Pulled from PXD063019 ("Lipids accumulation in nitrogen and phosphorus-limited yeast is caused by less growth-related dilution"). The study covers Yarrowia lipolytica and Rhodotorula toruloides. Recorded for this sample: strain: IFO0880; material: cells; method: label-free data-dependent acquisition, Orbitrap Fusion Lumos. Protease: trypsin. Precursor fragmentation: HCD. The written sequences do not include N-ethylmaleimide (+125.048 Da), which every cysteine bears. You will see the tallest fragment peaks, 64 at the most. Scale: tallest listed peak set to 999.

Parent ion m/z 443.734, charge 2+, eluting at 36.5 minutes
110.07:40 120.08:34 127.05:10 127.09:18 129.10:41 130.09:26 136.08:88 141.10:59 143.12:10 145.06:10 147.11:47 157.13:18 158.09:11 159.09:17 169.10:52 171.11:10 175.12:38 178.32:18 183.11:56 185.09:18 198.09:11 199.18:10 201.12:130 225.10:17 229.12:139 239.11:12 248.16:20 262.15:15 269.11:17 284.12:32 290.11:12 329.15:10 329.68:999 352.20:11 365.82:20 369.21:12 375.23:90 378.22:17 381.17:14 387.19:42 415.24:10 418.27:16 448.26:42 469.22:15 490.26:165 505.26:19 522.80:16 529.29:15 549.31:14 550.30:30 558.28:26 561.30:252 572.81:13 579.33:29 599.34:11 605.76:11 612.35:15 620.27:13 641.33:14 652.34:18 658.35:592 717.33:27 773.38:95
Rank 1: IDPADLSR
Confidence: almost certain
Modified residues: none; Elemental formula: C37H63N11O14; Calculated mass: 885.4556 Da; Bonds covered: 7 of 7; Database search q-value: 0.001; Measured neutral mass: 885.453 Da; Residues whose order the peaks leave open: none
Fragment ions: 141.10 -> int. PA-CO; 158.09 -> y1-NH3; 169.10 -> int. PA; 175.12 -> y1; 201.12 -> a2; 229.12 -> b2; 262.15 -> y2; 284.12 -> int. DPA; 329.68 -> y6++; 375.23 -> y3; 387.19 -> y7++; 490.26 -> y4; 561.30 -> y5; 641.33 -> y6-NH3; 658.35 -> y6; 773.38 -> y7